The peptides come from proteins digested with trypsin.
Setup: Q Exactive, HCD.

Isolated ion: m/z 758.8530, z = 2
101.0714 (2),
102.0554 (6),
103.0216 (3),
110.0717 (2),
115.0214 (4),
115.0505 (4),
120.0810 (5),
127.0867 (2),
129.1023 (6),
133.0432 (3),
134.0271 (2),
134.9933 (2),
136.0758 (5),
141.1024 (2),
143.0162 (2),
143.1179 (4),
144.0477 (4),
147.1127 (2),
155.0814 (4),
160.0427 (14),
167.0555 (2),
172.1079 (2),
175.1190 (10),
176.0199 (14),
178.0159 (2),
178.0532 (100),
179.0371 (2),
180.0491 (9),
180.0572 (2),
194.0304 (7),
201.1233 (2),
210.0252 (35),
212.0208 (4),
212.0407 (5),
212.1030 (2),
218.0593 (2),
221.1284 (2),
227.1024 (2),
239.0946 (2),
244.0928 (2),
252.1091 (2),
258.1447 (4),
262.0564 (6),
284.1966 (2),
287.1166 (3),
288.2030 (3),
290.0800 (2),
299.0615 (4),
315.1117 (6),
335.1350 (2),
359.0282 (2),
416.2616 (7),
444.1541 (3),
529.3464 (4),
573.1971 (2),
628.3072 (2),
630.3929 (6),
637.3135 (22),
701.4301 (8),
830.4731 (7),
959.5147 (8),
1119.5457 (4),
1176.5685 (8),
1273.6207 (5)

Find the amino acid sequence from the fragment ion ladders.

A precursor at m/z 758.8530 with charge 2+ means a neutral mass of 1515.691 Da.

y ladder from the C-terminus, baseline water + proton = 19.018:
y1 175.1190: +156.1012 = R
y2 288.2030: +113.0840 = L/I
y ion 416.2616: +128.0586 = a mass that would fit Q, or A + G
y ion 529.3464: +113.0848 = L/I
y ion 630.3929: +101.0465 = T
y ion 701.4301: +71.0372 = A
y ion 830.4731: +129.0430 = E
y ion 959.5147: +129.0416 = E
y ion 1119.5457: +160.0310 = C(+57.02)
y ion 1176.5685: +57.0228 = G
y ion 1273.6207: +97.0522 = P
Delta (MH+ - last y): 243.08 = a mass that would fit D + Q, or E + N

b ions, from the N-terminus, starting at a proton (1.007):
b ion 115.0505: +114.0432 = maybe N, or G + G
b ion 244.0928: +129.0423 = E

That gives [114.0432]EPGC(+57.02)EEATL[128.0586]LR; these steps do not settle the rest. Mass does not tell L from I, so L stands for either.

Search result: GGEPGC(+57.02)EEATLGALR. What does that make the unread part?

114.0432 Da is GG, whose residues add up to 114.043.
128.0586 Da is GA, whose residues add up to 128.059.
Total: 1515.699 Da calculated, 1515.691 Da from the precursor.

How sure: 99%
Peak annotations: 102.0554 is Imm-E, 115.0505 is b2, 133.0432 is Imm-C(cam), 175.1190 is y1, 244.0928 is b3, 288.2030 is y2, 315.1117 is int. PGC(+57.02), 416.2616 is y4, 444.1541 is int. EPGC(+57.02), 529.3464 is y5, 573.1971 is int. PGC(+57.02)EE, 628.3072 is y12-H2O++, 630.3929 is y6, 637.3135 is y12++, 701.4301 is y7, 830.4731 is y8, 959.5147 is y9, 1119.5457 is y10, 1176.5685 is y11, 1273.6207 is y12